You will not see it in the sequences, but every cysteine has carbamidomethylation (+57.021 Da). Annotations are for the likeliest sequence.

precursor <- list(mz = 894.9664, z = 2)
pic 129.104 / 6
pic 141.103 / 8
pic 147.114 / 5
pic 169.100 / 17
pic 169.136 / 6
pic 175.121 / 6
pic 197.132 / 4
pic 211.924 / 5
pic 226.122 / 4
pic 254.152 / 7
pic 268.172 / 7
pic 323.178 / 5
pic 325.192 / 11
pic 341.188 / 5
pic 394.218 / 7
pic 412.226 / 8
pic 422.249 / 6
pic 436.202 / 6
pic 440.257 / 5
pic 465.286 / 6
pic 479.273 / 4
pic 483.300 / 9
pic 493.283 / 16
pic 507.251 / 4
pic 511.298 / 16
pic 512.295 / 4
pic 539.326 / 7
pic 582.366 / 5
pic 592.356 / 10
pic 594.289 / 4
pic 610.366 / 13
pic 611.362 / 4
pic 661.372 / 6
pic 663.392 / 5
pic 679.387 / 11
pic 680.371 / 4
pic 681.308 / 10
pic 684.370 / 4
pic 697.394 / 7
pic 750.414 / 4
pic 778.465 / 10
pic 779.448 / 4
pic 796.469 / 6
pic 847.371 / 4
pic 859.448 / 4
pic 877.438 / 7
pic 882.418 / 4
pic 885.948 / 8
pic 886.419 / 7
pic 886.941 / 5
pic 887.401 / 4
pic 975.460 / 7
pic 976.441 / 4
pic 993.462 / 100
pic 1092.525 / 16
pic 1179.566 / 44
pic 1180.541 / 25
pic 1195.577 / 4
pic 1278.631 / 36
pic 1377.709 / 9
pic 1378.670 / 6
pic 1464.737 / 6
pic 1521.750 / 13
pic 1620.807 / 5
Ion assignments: 147.11 = y1, 436.20 = y4, 507.25 = y5, 594.29 = y6, 681.31 = y7, 993.46 = y10, 1092.53 = y11, 1179.57 = y12, 1278.63 = y13, 1377.71 = y14, 1464.74 = y15, 1521.75 = y16, 1620.81 = y17, 859.45 = y18++, 169.10 = b2, 268.17 = b3, 325.19 = b4, 412.23 = b5, 511.30 = b6, 610.37 = b7, 697.39 = b8, 796.47 = b9, 129.10 = y1-H2O, 975.46 = y10-H2O, 976.44 = y10-NH3, 394.22 = b5-H2O, 493.28 = b6-H2O, 592.36 = b7-H2O, 679.39 = b8-H2O, 778.47 = b9-H2O, 141.10 = a2, 483.30 = a6, 582.37 = a7, 885.95 = p-H2O++, 169.14 = int(PV-CO), 197.13 = int(PV), 254.15 = int(PVG), 341.19 = int(PVGS), 440.26 = int(PVGSV), 539.33 = int(PVGSVV)
Best hit: APVGSVVSVPSQSSASSDK
Match confidence: 99%
Modifications: none; Chemical formula: C74H125N21O30; Mass error: +15.7 ppm; Matched intensity: 78%; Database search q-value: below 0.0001; Neutral mass: 1787.918 Da; Stretches of unproven order: P10-Q12, S16-D18

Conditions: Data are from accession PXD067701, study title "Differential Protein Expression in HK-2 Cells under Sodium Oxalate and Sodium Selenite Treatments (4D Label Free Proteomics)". The material is from Homo sapiens. The proteins had been digested by trypsin. Which instrument and fragmentation? Q Exactive and HCD.